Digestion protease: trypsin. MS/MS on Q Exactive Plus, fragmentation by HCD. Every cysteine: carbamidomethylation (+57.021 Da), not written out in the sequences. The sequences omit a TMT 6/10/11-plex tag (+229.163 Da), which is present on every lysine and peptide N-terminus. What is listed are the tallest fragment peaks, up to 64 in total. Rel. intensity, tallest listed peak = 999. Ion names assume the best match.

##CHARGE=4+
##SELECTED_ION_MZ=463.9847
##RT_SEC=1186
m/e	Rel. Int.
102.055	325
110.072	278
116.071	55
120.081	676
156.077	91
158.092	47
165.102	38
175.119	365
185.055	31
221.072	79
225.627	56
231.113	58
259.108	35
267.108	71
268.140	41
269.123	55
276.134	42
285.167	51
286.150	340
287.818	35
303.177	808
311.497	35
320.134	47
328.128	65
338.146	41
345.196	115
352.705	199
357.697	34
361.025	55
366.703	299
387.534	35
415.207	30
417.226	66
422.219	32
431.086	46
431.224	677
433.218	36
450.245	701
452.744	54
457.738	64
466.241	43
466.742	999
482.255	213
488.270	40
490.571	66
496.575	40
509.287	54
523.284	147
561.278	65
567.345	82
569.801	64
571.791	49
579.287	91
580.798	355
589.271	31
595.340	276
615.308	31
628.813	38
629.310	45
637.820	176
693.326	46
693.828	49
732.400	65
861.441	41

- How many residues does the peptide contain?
  Its length is 13 residues.

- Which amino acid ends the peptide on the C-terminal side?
  R = arginine.

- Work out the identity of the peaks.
  102.06 = Imm-E, 110.07 = Imm-H, 120.08 = Imm-F, 158.09 = y1-NH3, 175.12 = y1, 225.63 = y3++, 267.11 = int(HE), 276.13 = int(FQ), 285.17 = y2-H2O, 286.15 = y2-NH3, 287.82 = b5+++, 303.18 = y2, 311.50 = b6+++, 320.13 = int(HEA-H2O), 338.15 = int(HEA), 345.20 = b1, 357.70 = b4-H2O++, 366.70 = b4++, 387.53 = b8+++, 422.22 = b5-H2O++, 431.22 = b5++, 433.22 = y3-NH3, 450.25 = y3, 457.74 = b6-H2O++, 466.74 = b6++, 482.26 = b2, 523.28 = b7++, 561.28 = y4-H2O, 567.35 = a3, 571.79 = b8-H2O++, 579.29 = y4, 580.80 = b8++, 595.34 = b3, 628.81 = b9-H2O++, 629.31 = b9-NH3++, 637.82 = b9++, 693.33 = y5, 693.83 = b10-NH3++, 732.40 = b4, 861.44 = b5

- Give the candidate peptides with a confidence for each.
  DHIHEALDNEFQR (confidence 99%)

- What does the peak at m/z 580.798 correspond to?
  You are looking at b8++ at m/z 580.798, which corresponds to the first 8 residues (DHIHEALD), charge 2+.

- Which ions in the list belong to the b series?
  b1, b2, b3, b4, b5, b6, b7, b8 and b9.

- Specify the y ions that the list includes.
  y1, y2, y3, y4 and y5.

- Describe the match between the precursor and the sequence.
  Error +1.6 ppm vs. calculated m/z 463.9839.